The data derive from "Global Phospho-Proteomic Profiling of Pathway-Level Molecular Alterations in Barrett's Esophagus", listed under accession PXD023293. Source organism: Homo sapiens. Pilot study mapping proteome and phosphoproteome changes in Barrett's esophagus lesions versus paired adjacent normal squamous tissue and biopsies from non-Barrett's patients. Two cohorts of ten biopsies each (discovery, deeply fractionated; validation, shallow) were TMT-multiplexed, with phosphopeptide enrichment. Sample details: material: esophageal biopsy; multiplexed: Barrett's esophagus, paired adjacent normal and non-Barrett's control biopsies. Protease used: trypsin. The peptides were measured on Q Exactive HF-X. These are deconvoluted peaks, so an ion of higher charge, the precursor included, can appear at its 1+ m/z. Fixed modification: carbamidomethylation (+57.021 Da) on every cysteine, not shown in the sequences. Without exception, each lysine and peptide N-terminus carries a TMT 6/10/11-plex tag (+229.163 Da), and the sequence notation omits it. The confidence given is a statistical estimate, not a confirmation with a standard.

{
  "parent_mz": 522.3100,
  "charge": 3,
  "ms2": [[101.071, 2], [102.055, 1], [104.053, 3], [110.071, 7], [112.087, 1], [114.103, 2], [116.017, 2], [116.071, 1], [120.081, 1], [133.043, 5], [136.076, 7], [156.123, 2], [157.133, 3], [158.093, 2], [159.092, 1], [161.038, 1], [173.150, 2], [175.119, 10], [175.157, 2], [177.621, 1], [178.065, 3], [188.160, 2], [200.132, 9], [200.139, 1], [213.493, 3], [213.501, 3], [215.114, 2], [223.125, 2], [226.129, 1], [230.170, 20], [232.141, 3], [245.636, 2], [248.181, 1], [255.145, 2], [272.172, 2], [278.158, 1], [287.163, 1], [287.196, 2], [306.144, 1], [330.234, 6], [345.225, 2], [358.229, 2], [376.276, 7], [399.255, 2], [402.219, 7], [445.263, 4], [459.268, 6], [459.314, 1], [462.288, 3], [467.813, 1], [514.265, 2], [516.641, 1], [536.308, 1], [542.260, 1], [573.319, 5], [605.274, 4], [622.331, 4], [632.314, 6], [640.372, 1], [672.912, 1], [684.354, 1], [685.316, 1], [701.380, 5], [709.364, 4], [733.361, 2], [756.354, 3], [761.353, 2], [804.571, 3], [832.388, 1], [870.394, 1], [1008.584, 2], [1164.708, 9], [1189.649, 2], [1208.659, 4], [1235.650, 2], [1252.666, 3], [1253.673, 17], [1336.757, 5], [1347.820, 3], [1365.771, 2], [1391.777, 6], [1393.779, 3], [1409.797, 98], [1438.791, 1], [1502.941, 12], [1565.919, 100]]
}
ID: GDTEEAKK (fair)
Observed mass: 1563.908 Da
Identified fragments: 376.276 -> y1, 804.571 -> y3, 287.196 -> b1, 402.219 -> b2, 632.314 -> b4, 761.353 -> b5, 832.388 -> b6, 1189.649 -> b7, 733.361 -> a5, 102.055 -> imm(E), 230.170 -> whole tag